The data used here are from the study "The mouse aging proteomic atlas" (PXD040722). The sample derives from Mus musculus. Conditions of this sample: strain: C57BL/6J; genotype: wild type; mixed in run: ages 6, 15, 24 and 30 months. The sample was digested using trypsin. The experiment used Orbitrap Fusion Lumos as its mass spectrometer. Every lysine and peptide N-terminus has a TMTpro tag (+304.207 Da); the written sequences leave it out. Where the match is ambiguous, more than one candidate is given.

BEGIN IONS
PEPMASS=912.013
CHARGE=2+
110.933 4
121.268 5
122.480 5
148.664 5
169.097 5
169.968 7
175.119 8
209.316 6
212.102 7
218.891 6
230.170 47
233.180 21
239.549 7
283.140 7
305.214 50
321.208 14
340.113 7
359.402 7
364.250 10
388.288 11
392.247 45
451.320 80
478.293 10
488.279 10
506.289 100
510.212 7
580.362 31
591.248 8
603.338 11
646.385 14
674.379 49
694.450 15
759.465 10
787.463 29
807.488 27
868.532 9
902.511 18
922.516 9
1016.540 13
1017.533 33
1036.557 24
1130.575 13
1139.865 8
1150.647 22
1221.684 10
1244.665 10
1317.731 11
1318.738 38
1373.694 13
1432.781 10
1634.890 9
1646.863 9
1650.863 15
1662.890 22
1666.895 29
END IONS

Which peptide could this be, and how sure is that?
SNPALNDNLEK
Conf.: 0.99

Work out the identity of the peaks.
m/z 169.10: PA internal
m/z 212.10: NP internal
m/z 283.14: NPA internal
m/z 305.21: cleaved tag
m/z 364.25: a1
m/z 392.25: b1
m/z 451.32: y1
m/z 478.29: a2
m/z 488.28: b2-H2O
m/z 506.29: b2
m/z 580.36: y2
m/z 603.34: b3
m/z 646.39: a4
m/z 674.38: b4
m/z 759.47: a5
m/z 787.46: b5
m/z 807.49: y4
m/z 922.52: y5
m/z 1016.54: b7
m/z 1036.56: y6
m/z 1130.58: b8
m/z 1317.73: y9

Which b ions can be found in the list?
b1, b2, b3, b4, b5, b7 and b8.

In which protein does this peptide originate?
Chloride intracellular channel protein 1 (Clic1, Q9Z1Q5), residues 121 to 131.

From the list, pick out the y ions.
y1, y2, y4, y5, y6 and y9.

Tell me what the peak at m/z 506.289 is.
Peak at m/z 506.289, assigned b2: the first 2 residues (SN), charge 1+.